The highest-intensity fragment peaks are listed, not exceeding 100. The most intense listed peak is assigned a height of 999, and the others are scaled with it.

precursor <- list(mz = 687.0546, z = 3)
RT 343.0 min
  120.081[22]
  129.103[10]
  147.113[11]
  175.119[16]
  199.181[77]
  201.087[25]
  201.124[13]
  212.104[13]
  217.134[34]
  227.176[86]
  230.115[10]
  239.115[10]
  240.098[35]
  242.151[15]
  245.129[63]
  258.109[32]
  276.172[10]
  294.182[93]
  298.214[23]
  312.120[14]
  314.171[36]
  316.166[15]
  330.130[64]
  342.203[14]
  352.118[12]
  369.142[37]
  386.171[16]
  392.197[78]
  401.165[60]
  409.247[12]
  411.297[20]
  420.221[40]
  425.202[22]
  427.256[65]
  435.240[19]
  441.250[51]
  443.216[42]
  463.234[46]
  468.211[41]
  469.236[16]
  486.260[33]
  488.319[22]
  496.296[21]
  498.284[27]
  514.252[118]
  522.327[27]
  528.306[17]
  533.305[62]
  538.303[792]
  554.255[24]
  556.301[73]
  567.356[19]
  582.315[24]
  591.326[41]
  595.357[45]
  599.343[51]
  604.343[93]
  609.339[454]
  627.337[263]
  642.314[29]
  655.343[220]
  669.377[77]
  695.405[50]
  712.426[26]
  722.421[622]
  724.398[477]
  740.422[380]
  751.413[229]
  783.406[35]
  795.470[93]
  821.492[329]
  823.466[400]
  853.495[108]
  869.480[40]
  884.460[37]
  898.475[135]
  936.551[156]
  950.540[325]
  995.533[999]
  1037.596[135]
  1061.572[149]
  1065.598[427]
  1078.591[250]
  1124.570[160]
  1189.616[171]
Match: ILLAEEAIQQEVIAPFFK
Confidence in the match: 99%
Modified residues: none
Calculated mass: 2058.1401 Da
Precursor error: +0.9 ppm
Explained intensity: 52%
Annotation:
y1: 147.113
y2: 294.182
y3: 441.250
y4: 538.303
y5: 609.339
y6: 722.421
y7: 821.492
y8: 950.540
y9: 1078.591
b2: 227.176
b4: 411.297
b6: 669.377
b7: 740.422
b8: 853.495
y1-H2O: 129.103
y2-H2O: 276.172
y9-NH3: 1061.572
y10-NH3: 1189.616
y13-H2O^2+: 751.413
b5-H2O: 522.327
a2: 199.181
a7: 712.426
int AE: 201.087
int PF-CO: 217.134
int QE-CO: 230.115
int QE-H2O: 240.098
int IQ: 242.151
int PF: 245.129
int QE: 258.109
int LLA: 298.214
int AEE-H2O: 312.120
int LAE: 314.171
int APF: 316.166
int AEE: 330.130
int EVI: 342.203
int PFF: 392.197
int AEEA: 401.165
int LLAE: 427.256
int LAEE: 443.216
int APFF: 463.234
immonium F: 120.081
Apparently also in the isolation window: REPLVEVLEPFFALSASR (3+), giving y1 175.119, y4 420.221, y5 533.305, b5 595.357, y6 604.343, b6 724.398, b7 823.466, y8 898.475, b8 936.551, y9 995.533, b9 1065.598, y10 1124.570

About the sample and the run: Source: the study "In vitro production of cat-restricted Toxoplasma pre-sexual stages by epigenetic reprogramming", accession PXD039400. The study's record names Homo sapiens and Toxoplasma gondii RH. Sample details: strain: RH AP2XII-1 mAID / AP2XI-2 mAID; material: infected human foreskin fibroblast cells; genotype: AP2XII-1 and AP2XI-2 conditional double knockdown (auxin-inducible degron); treatment: indole-3-acetic acid (AP2 depletion); time: 48 h; medium: DMEM with 10% fetal bovine serum. Digestion of the proteins employed trypsin. Analysis was carried out on Q Exactive HF.